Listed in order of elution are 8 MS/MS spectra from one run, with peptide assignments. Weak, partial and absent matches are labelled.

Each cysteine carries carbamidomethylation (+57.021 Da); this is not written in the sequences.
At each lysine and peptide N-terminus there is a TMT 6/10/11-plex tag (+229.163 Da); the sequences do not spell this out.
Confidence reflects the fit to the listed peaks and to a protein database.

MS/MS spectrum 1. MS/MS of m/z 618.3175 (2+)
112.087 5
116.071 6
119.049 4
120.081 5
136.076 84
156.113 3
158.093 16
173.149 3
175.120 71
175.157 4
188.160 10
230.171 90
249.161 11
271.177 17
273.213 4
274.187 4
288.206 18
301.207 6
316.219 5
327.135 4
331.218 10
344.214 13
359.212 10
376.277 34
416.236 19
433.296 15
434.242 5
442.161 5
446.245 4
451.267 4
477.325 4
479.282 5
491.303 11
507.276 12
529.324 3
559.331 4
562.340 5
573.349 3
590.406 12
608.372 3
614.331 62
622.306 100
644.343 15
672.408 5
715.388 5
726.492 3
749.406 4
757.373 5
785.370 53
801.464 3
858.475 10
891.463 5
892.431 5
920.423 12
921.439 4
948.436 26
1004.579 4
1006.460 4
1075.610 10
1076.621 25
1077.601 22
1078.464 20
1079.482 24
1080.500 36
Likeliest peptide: NYDYYIR
Certainty: 99%
Lower-ranked matches: none close
Elemental formula: C55[13C]4H83N12[15N]O16 | Precursor error: +1.6 ppm | Share of listed intensity explained: 60% | Cleavages seen: 6 of 6 | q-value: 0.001 | Species: Homo sapiens | Measured neutral mass: 1234.620 Da | Termini: one end was not made by the enzyme | Order taken from the database: none
Ions assigned:
112.087 5 Imm-R-NH3
116.071 6 unknown
119.049 4 unknown
120.081 5 unknown
136.076 84 Imm-Y
156.113 3 unknown
158.093 16 y1-NH3
173.149 3 unknown
175.120 71 y1
175.157 4 unknown
188.160 10 unknown
230.171 90 cleaved tag
249.161 11 unknown
271.177 17 y2-NH3
273.213 4 unknown
274.187 4 unknown
288.206 18 y2
301.207 6 unknown
316.219 5 a1
327.135 4 YY internal
331.218 10 unknown
344.214 13 b1
359.212 10 unknown
376.277 34 unknown
416.236 19 unknown
433.296 15 unknown
434.242 5 y3-NH3
442.161 5 YDY internal
446.245 4 unknown
451.267 4 y3
477.325 4 unknown
479.282 5 a2
491.303 11 unknown
507.276 12 b2
529.324 3 unknown
559.331 4 unknown
562.340 5 unknown
573.349 3 unknown
590.406 12 unknown
608.372 3 unknown
614.331 62 y4
622.306 100 b3
644.343 15 unknown
672.408 5 unknown
715.388 5 unknown
726.492 3 unknown
749.406 4 unknown
757.373 5 a4
785.370 53 b4
801.464 3 unknown
858.475 10 unknown
891.463 5 unknown
892.431 5 y6
920.423 12 unknown
921.439 4 unknown
948.436 26 b5
1004.579 4 unknown
1006.460 4 unknown
1075.610 10 unknown
1076.621 25 unknown
1077.601 22 unknown
1078.464 20 unknown
1079.482 24 unknown
1080.500 36 unknown

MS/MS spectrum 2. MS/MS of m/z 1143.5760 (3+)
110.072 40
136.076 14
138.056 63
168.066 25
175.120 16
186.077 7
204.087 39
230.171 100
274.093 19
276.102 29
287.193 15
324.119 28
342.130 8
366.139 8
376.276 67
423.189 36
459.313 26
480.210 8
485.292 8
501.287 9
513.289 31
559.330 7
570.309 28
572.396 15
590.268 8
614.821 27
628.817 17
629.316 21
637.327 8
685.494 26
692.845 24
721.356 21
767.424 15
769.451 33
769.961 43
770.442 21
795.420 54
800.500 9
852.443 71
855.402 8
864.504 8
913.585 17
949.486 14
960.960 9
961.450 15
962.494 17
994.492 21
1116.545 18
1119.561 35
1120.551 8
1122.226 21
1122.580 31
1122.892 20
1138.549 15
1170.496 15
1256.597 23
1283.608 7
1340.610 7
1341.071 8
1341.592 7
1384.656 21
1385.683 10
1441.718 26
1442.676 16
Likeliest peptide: GPEGPQGPP[Oxidation]GHQGPP[Oxidation]GPDECEILDIIM[Oxidation]K
Certainty: 65%
Lower-ranked matches: none close
Measured neutral mass: 3427.706 Da
Ions assigned:
110.072 40 Imm-H
136.076 14 unknown
138.056 63 unknown
168.066 25 unknown
175.120 16 unknown
186.077 7 unknown
204.087 39 unknown
230.171 100 cleaved tag
274.093 19 unknown
276.102 29 unknown
287.193 15 b1
324.119 28 PDE-H2O internal
342.130 8 PDE internal
366.139 8 unknown
376.276 67 y1
423.189 36 unknown
459.313 26 y2-CH4SO
480.210 8 PP[Oxidation]GPD internal
485.292 8 a3
501.287 9 unknown
513.289 31 b3
559.330 7 unknown
570.309 28 b4
572.396 15 y3-CH4SO
590.268 8 PP[Oxidation]GHQG internal
614.821 27 unknown
628.817 17 b11²⁺
629.316 21 b11²⁺ M+1
637.327 8 unknown
685.494 26 unknown
692.845 24 b12²⁺
721.356 21 b13²⁺
767.424 15 a6
769.451 33 unknown
769.961 43 unknown
770.442 21 unknown
795.420 54 b6
800.500 9 unknown
852.443 71 b7
855.402 8 unknown
864.504 8 y5
913.585 17 unknown
949.486 14 b8
960.960 9 b18²⁺
961.450 15 unknown
962.494 17 unknown
994.492 21 y15²⁺
1116.545 18 unknown
1119.561 35 b10
1120.551 8 unknown
1122.226 21 unknown
1122.580 31 unknown
1122.892 20 unknown
1138.549 15 unknown
1170.496 15 unknown
1256.597 23 unknown
1283.608 7 unknown
1340.610 7 b24²⁺
1341.071 8 unknown
1341.592 7 unknown
1384.656 21 unknown
1385.683 10 unknown
1441.718 26 b13
1442.676 16 unknown

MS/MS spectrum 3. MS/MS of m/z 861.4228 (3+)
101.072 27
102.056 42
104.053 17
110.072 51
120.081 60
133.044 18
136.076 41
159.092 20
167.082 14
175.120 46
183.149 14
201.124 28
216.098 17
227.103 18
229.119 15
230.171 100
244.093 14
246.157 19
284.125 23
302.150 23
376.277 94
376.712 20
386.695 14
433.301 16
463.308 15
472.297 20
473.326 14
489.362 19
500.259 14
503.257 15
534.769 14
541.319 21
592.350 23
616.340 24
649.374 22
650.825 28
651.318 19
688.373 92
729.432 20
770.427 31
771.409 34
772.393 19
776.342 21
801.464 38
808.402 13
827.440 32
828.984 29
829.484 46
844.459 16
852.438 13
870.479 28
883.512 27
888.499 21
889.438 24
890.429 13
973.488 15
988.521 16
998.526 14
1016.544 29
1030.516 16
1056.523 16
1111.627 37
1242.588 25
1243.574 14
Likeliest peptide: LETDISQMQGEM[Oxidation]EDILQEAR at M+1
Certainty: 50%
Lower-ranked matches: LETDISQM[Oxidation]QGEMEDILQEAR at M+1 (prob. 50%)
Species: Homo sapiens | Measured neutral mass: 2581.247 Da (M+1 peak)
Ions assigned, assuming the first:
101.072 27 Imm-Q
102.056 42 Imm-E
104.053 17 Imm-M
110.072 51 unknown
120.081 60 unknown
133.044 18 unknown
136.076 41 unknown
159.092 20 unknown
167.082 14 unknown
175.120 46 y1
183.149 14 unknown
201.124 28 unknown
216.098 17 unknown
227.103 18 unknown
229.119 15 unknown
230.171 100 cleaved tag
244.093 14 unknown
246.157 19 y2
284.125 23 unknown
302.150 23 unknown
376.277 94 unknown
376.712 20 unknown
386.695 14 unknown
433.301 16 unknown
463.308 15 unknown
472.297 20 b2
473.326 14 unknown
489.362 19 unknown
500.259 14 unknown
503.257 15 y4
534.769 14 unknown
541.319 21 unknown
592.350 23 unknown
616.340 24 y5
649.374 22 unknown
650.825 28 unknown
651.318 19 unknown
688.373 92 b4
729.432 20 y6
770.427 31 unknown
771.409 34 unknown
772.393 19 unknown
776.342 21 unknown
801.464 38 b5
808.402 13 unknown
827.440 32 y7-NH3
828.984 29 unknown
829.484 46 unknown
844.459 16 y7
852.438 13 unknown
870.479 28 b6-H2O
883.512 27 unknown
888.499 21 b6
889.438 24 unknown
890.429 13 unknown
973.488 15 y8
988.521 16 unknown
998.526 14 b7-H2O
1016.544 29 b7
1030.516 16 unknown
1056.523 16 unknown
1111.627 37 unknown
1242.588 25 unknown
1243.574 14 unknown

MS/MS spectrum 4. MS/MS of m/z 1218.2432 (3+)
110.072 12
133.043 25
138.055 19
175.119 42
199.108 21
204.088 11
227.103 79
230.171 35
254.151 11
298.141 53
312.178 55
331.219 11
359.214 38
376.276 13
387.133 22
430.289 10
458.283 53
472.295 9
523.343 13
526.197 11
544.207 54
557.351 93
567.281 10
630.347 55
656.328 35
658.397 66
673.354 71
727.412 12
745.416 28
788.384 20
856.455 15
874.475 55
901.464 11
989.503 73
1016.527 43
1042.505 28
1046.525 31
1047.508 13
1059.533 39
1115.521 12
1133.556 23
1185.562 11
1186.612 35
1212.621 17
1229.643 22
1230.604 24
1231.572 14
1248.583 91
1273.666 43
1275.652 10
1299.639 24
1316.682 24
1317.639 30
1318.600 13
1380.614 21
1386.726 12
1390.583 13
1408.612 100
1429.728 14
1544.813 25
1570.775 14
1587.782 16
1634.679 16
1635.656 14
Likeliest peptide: EVVTSEDGSDCPEAMDLGTLSGIGTLDGFRHR at M+2
Certainty: 90%
Lower-ranked matches: none close
Elemental formula: C149[13C]4H245N42[15N]O56S2 | Share of listed intensity explained: 55% | Cleavages seen: 12 of 31 | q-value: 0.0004 | Species: Homo sapiens | Measured neutral mass: 3651.708 Da (M+2 peak) | Order taken from the database: S5-E6, P12-R30
Ions assigned:
110.072 12 Imm-H
133.043 25 Imm-C(cam)
138.055 19 unknown
175.119 42 y1
199.108 21 PE-CO internal
204.088 11 unknown
227.103 79 PE internal
230.171 35 cleaved tag
254.151 11 unknown
298.141 53 PEA internal
312.178 55 y2
331.219 11 a1
359.214 38 b1
376.276 13 unknown
387.133 22 CPE internal
430.289 10 a2
458.283 53 b2
472.295 9 unknown
523.343 13 unknown
526.197 11 unknown
544.207 54 PEAMD internal
557.351 93 b3
567.281 10 unknown
630.347 55 unknown
656.328 35 unknown
658.397 66 b4
673.354 71 unknown
727.412 12 unknown
745.416 28 unknown
788.384 20 unknown
856.455 15 unknown
874.475 55 b6
901.464 11 unknown
989.503 73 b7
1016.527 43 unknown
1042.505 28 unknown
1046.525 31 b8
1047.508 13 unknown
1059.533 39 unknown
1115.521 12 unknown
1133.556 23 b9
1185.562 11 unknown
1186.612 35 unknown
1212.621 17 unknown
1229.643 22 unknown
1230.604 24 unknown
1231.572 14 unknown
1248.583 91 b10
1273.666 43 unknown
1275.652 10 unknown
1299.639 24 unknown
1316.682 24 unknown
1317.639 30 unknown
1318.600 13 unknown
1380.614 21 y26-NH3²⁺
1386.726 12 unknown
1390.583 13 unknown
1408.612 100 b11
1429.728 14 unknown
1544.813 25 unknown
1570.775 14 unknown
1587.782 16 unknown
1634.679 16 unknown
1635.656 14 unknown

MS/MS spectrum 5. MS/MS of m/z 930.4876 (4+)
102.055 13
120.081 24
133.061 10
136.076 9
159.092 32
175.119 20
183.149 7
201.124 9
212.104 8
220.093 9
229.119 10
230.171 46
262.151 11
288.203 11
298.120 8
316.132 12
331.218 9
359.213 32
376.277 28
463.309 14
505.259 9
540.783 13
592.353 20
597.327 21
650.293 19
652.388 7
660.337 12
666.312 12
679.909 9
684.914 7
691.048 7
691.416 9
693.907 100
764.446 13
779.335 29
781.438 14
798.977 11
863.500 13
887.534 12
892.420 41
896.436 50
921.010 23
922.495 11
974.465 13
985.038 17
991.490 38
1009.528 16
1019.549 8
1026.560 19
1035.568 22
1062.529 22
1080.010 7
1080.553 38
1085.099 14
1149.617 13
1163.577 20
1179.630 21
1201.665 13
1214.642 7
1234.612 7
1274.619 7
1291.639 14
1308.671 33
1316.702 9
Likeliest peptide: EPPVEFTKPLEDQTVEEGATAVLECEVSR at M+1
Certainty: 99%
Lower-ranked matches: none close
Elemental formula: C156[13C]8H263N37[15N]2O56S | Share of listed intensity explained: 56% | Cleavages seen: 21 of 28 | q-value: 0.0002 | Species: Homo sapiens | Measured neutral mass: 3717.921 Da (M+1 peak) | Order taken from the database: P2-V4, F6-K8, P9-L10, C25-V27
Ions assigned:
102.055 13 Imm-E
120.081 24 Imm-F
133.061 10 unknown
136.076 9 unknown
159.092 32 unknown
175.119 20 y1
183.149 7 unknown
201.124 9 TV internal
212.104 8 unknown
220.093 9 unknown
229.119 10 VE internal
230.171 46 cleaved tag
262.151 11 y2
288.203 11 unknown
298.120 8 unknown
316.132 12 unknown
331.218 9 a1
359.213 32 b1
376.277 28 unknown
463.309 14 unknown
505.259 9 unknown
540.783 13 unknown
592.353 20 unknown
597.327 21 unknown
650.293 19 y5
652.388 7 b4
660.337 12 unknown
666.312 12 unknown
679.909 9 unknown
684.914 7 unknown
691.048 7 unknown
691.416 9 unknown
693.907 100 b8²⁺
764.446 13 unknown
779.335 29 y6
781.438 14 b5
798.977 11 b10²⁺
863.500 13 b11²⁺
887.534 12 unknown
892.420 41 y7
896.436 50 unknown
921.010 23 b12²⁺
922.495 11 unknown
974.465 13 y8-NH3
985.038 17 b13²⁺
991.490 38 y8
1009.528 16 unknown
1019.549 8 unknown
1026.560 19 b14-H2O²⁺
1035.568 22 b14²⁺
1062.529 22 y9
1080.010 7 unknown
1080.553 38 unknown
1085.099 14 b15²⁺
1149.617 13 b16²⁺
1163.577 20 y10
1179.630 21 unknown
1201.665 13 unknown
1214.642 7 unknown
1234.612 7 y11
1274.619 7 y12-NH3
1291.639 14 y12
1308.671 33 unknown
1316.702 9 unknown

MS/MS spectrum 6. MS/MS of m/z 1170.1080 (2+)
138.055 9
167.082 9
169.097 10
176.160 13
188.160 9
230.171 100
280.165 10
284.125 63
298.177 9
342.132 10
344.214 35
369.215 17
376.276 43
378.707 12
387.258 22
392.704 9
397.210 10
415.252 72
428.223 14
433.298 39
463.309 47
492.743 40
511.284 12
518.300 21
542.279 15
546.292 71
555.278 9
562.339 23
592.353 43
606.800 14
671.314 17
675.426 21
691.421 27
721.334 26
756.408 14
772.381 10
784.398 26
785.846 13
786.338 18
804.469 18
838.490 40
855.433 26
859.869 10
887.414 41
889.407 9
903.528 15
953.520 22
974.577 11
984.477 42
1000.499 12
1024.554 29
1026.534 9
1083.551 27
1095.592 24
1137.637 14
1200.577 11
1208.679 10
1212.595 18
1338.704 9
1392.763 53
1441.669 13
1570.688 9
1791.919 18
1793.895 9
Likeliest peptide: NAMPEDIAEYAVEIEGK at M+2
Certainty: 99%
Lower-ranked matches: none close
Elemental formula: C97[13C]8H167N21[15N]2O34S | Share of listed intensity explained: 41% | Cleavages seen: 14 of 16 | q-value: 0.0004 | Species: Homo sapiens | Measured neutral mass: 2338.201 Da (M+2 peak) | Order taken from the database: P4-E5, A8-E9
Ions assigned:
138.055 9 unknown
167.082 9 unknown
169.097 10 unknown
176.160 13 unknown
188.160 9 unknown
230.171 100 cleaved tag
280.165 10 unknown
284.125 63 unknown
298.177 9 unknown
342.132 10 PED internal
344.214 35 b1
369.215 17 unknown
376.276 43 y1
378.707 12 unknown
387.258 22 a2
392.704 9 unknown
397.210 10 unknown
415.252 72 b2
428.223 14 unknown
433.298 39 y2
463.309 47 unknown
492.743 40 unknown
511.284 12 unknown
518.300 21 a3
542.279 15 unknown
546.292 71 b3
555.278 9 unknown
562.339 23 y3
592.353 43 unknown
606.800 14 unknown
671.314 17 unknown
675.426 21 y4
691.421 27 unknown
721.334 26 unknown
756.408 14 unknown
772.381 10 b5
784.398 26 unknown
785.846 13 unknown
786.338 18 unknown
804.469 18 y5
838.490 40 unknown
855.433 26 unknown
859.869 10 unknown
887.414 41 b6
889.407 9 unknown
903.528 15 y6
953.520 22 unknown
974.577 11 y7
984.477 42 unknown
1000.499 12 b7
1024.554 29 unknown
1026.534 9 unknown
1083.551 27 unknown
1095.592 24 unknown
1137.637 14 y8
1200.577 11 b9
1208.679 10 unknown
1212.595 18 unknown
1338.704 9 unknown
1392.763 53 unknown
1441.669 13 unknown
1570.688 9 unknown
1791.919 18 y14
1793.895 9 unknown

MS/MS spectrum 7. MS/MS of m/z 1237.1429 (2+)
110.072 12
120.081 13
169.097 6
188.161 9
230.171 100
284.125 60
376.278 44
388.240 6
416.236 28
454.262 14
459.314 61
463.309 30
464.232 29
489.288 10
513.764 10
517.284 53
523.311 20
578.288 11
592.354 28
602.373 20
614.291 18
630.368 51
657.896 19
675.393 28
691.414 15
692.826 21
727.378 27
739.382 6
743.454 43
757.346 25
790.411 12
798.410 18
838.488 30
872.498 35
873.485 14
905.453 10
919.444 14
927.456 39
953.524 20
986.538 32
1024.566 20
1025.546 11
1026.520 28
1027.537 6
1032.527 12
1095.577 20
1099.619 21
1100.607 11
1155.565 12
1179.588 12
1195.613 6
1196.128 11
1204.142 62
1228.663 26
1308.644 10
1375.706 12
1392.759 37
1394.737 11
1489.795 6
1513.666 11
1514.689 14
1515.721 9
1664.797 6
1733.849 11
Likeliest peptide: GETILENIEFLEDTDM[Oxidation]K at M+2
Certainty: 99%
Lower-ranked matches: none close
Elemental formula: C102[13C]8H177N21[15N]2O38S | Share of listed intensity explained: 46% | Cleavages seen: 11 of 16 | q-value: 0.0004 | Species: Homo sapiens | Measured neutral mass: 2472.271 Da (M+2 peak) | Order taken from the database: G1-E2, F10-D13, T14-D15
Ions assigned:
110.072 12 unknown
120.081 13 Imm-F
169.097 6 unknown
188.161 9 unknown
230.171 100 cleaved tag
284.125 60 unknown
376.278 44 y1
388.240 6 a2
416.236 28 b2
454.262 14 unknown
459.314 61 y2-CH4SO
463.309 30 unknown
464.232 29 unknown
489.288 10 a3
513.764 10 unknown
517.284 53 b3
523.311 20 y2
578.288 11 unknown
592.354 28 unknown
602.373 20 a4
614.291 18 unknown
630.368 51 b4
657.896 19 unknown
675.393 28 y4-CH4SO
691.414 15 unknown
692.826 21 unknown
727.378 27 unknown
739.382 6 y4
743.454 43 b5
757.346 25 unknown
790.411 12 unknown
798.410 18 unknown
838.488 30 unknown
872.498 35 b6
873.485 14 unknown
905.453 10 unknown
919.444 14 unknown
927.456 39 unknown
953.524 20 unknown
986.538 32 b7
1024.566 20 unknown
1025.546 11 unknown
1026.520 28 unknown
1027.537 6 unknown
1032.527 12 unknown
1095.577 20 unknown
1099.619 21 b8
1100.607 11 unknown
1155.565 12 unknown
1179.588 12 unknown
1195.613 6 unknown
1196.128 11 unknown
1204.142 62 p-CH4SO²⁺
1228.663 26 b9
1308.644 10 unknown
1375.706 12 unknown
1392.759 37 unknown
1394.737 11 unknown
1489.795 6 unknown
1513.666 11 unknown
1514.689 14 unknown
1515.721 9 unknown
1664.797 6 unknown
1733.849 11 unknown

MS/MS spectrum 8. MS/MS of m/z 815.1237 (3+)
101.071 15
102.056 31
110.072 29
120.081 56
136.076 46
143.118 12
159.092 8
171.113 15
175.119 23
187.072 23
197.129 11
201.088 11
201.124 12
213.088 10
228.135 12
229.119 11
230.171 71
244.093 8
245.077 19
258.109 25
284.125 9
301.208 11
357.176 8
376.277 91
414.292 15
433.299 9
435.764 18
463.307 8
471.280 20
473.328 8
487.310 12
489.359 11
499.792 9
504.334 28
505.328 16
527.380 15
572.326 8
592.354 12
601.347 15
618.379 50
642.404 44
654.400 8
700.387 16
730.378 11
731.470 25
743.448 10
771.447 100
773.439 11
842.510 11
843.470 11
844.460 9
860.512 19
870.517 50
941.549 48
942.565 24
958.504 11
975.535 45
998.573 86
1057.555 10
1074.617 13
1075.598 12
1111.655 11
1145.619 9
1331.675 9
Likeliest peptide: AILDEVAGLGEAVDELNQK at M+1
Certainty: 99%
Lower-ranked matches: none close
Elemental formula: C101[13C]8H182N24[15N]2O36 | Share of listed intensity explained: 71% | Cleavages seen: 17 of 18 | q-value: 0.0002 | Species: Homo sapiens | Measured neutral mass: 2442.349 Da (M+1 peak) | Order taken from the database: G10-E11
Ions assigned:
101.071 15 Imm-Q
102.056 31 Imm-E
110.072 29 unknown
120.081 56 unknown
136.076 46 unknown
143.118 12 VA-CO internal
159.092 8 unknown
171.113 15 VA internal
175.119 23 unknown
187.072 23 GE internal
197.129 11 unknown
201.088 11 EA internal
201.124 12 LD-CO internal
213.088 10 unknown
228.135 12 LN internal
229.119 11 LD internal
230.171 71 cleaved tag
244.093 8 unknown
245.077 19 DE internal
258.109 25 GEA internal
284.125 9 unknown
301.208 11 b1
357.176 8 ELN internal
376.277 91 y1
414.292 15 b2
433.299 9 unknown
435.764 18 unknown
463.307 8 unknown
471.280 20 unknown
473.328 8 unknown
487.310 12 y2-NH3
489.359 11 unknown
499.792 9 unknown
504.334 28 y2
505.328 16 unknown
527.380 15 b3
572.326 8 unknown
592.354 12 unknown
601.347 15 y3-NH3
618.379 50 y3
642.404 44 b4
654.400 8 unknown
700.387 16 unknown
730.378 11 unknown
731.470 25 y4
743.448 10 a5
771.447 100 b5
773.439 11 unknown
842.510 11 y5-H2O
843.470 11 y5-NH3
844.460 9 unknown
860.512 19 y5
870.517 50 b6
941.549 48 b7
942.565 24 unknown
958.504 11 y16²⁺
975.535 45 y6
998.573 86 b8
1057.555 10 y7-NH3
1074.617 13 y7
1075.598 12 unknown
1111.655 11 b9
1145.619 9 y8
1331.675 9 unknown

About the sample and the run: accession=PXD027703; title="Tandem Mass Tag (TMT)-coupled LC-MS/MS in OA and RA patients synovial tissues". The sample under study is from Homo sapiens. Experimental condition: run type: fraction series; material: synovial tissue; mixed groups: rheumatoid arthritis pools and osteoarthritis pools; extract: high pH reversed-phase peptide fraction. Proteins were cut into peptides with trypsin. MS instrument: Q Exactive | fragmentation: HCD.